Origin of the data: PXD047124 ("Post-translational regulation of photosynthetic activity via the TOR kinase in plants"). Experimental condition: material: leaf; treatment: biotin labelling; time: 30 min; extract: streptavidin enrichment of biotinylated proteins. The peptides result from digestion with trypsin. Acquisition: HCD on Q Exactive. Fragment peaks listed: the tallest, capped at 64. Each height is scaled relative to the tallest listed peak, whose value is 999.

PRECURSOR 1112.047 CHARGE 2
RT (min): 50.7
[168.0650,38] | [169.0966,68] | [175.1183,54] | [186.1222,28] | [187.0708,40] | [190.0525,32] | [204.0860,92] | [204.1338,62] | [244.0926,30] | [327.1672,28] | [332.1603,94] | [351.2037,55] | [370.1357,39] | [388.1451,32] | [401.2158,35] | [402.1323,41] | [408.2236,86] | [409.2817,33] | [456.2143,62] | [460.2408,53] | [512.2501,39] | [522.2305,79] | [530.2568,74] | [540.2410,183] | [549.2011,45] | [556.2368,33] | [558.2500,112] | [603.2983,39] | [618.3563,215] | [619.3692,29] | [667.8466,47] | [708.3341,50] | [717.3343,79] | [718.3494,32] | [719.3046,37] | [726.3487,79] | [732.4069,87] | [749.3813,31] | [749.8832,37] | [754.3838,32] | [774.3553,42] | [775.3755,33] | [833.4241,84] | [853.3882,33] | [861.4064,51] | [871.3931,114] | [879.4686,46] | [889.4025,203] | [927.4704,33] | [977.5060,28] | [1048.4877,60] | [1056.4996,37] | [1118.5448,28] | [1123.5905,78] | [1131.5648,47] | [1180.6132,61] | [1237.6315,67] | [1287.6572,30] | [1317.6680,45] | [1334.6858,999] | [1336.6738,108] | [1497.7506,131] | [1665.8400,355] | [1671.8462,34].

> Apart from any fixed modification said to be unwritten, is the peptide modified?
Modifications to report: none.

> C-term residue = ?
The residue is lysine (K).

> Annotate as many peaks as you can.
204.13,y2 +GK
351.20,y3 +F
408.22,y4 +G
618.36,y6 +PL
732.41,y7 +N
879.47,y8 +F
1123.59,y10 +PF
1180.61,y11 +G
1237.63,y12 +G
1334.69,y13 +P
667.85,y13(2+)
1497.75,y14 +Y
749.38,y14(2+)
1665.84,y16 +PA
833.42,y16(2+)
558.25,b7
889.40,b10 +PAY
186.12,y2-18
1317.67,y13-17
540.24,b7-18
708.33,b9-18
871.39,b10-18
530.26,a7
861.41,a10
169.10,PA internal
187.07,GE internal
332.16,PAY internal
749.88,y14(2+) 13C

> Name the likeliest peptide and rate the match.
GLGGSGEPAYPGGPFFNPLGFGK [99%]